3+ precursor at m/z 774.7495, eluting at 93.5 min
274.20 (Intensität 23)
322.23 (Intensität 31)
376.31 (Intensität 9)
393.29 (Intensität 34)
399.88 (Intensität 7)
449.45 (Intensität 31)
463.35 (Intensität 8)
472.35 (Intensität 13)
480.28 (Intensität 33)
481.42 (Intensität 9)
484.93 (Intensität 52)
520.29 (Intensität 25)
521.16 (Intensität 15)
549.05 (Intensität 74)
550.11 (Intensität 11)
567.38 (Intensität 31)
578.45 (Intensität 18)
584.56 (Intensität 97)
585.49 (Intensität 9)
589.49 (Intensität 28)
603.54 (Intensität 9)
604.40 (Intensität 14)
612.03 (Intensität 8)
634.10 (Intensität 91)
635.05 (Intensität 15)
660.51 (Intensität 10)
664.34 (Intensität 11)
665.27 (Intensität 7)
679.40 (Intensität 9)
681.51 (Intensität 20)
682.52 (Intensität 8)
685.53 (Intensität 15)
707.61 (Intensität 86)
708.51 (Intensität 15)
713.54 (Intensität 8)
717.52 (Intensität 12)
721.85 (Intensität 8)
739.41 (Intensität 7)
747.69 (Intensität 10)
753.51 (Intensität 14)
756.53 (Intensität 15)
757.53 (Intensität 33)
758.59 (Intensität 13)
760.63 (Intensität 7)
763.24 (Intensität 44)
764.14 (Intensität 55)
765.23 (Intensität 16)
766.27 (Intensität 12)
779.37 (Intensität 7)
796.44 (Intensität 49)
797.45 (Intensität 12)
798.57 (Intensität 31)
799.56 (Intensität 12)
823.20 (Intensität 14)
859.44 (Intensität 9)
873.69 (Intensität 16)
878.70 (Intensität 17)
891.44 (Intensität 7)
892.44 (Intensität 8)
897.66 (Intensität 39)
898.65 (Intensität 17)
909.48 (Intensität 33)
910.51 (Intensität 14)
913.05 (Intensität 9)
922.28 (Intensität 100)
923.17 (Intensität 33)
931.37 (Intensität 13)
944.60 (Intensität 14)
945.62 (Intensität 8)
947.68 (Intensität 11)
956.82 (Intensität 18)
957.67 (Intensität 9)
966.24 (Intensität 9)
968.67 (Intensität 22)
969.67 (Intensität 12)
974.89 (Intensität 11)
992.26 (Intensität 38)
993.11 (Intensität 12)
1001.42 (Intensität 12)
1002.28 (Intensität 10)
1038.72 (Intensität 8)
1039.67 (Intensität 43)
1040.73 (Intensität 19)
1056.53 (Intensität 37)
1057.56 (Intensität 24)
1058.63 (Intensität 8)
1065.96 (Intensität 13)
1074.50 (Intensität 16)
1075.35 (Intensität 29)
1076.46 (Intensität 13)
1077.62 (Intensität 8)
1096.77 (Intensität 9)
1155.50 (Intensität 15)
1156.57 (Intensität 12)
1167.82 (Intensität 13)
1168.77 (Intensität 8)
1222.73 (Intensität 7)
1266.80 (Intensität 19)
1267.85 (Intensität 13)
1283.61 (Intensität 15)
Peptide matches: {"(tmt)-ALAEAIVAAGAVM(ox)IDNSSAFR": "firm, 99%"}
Mods: a TMT 6/10/11-plex tag on the N-terminus and oxidation on M13
Chemical formula: C98[13C]4H169N26[15N]O32S
Share of listed intensity explained: 62%
Cleavages seen: 15 of 20
Residues whose order the peaks leave open: A1-A5, F20-R21
Peak identities: y2 = 322.23 | y3 = 393.29 | b6^2 = 399.88 | y4 = 480.28 | y4+i = 481.42 | b10^2 = 549.05 | y5 = 567.38 | y10^2 = 578.45 | b11^2 = 584.56 | b12^2 = 634.10 | y6-NH3 = 664.34 | y6 = 681.51 | y6+i = 682.52 | b5 = 685.53 | b13^2 = 707.61 | y14^2 = 713.54 | y15^2 = 763.24 | b14^2 = 764.14 | y7-NH3 = 779.37 | y7 = 796.44 | y7+i = 797.45 | b6 = 798.57 | b6+i = 799.56 | b16^2 = 878.70 | y8-H2O = 891.44 | y8-NH3 = 892.44 | b7 = 897.66 | b7+i = 898.65 | y8 = 909.48 | y8+i = 910.51 | b17-H2O^2 = 913.05 | b17^2 = 922.28 | b8 = 968.67 | b8+i = 969.67 | b19-H2O^2 = 992.26 | b9 = 1039.67 | b9+i = 1040.73 | y9 = 1056.53 | y9+i = 1057.56 | b10 = 1096.77 | b11 = 1167.82 | b11+i = 1168.77 | b12 = 1266.80 | b12+i = 1267.85 | y12 = 1283.61

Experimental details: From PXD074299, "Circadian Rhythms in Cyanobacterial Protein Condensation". Species sampled: Synechococcus elongatus PCC 7942 = FACHB-805. Recorded for this sample: strain: PCC 7942; time: dawn; extract: soluble supernatant fraction. The protease used was trypsin. The spectra come from Orbitrap Fusion Lumos, and fragmentation was by CID. MS2 resolution: low (0.5 m/z tolerance).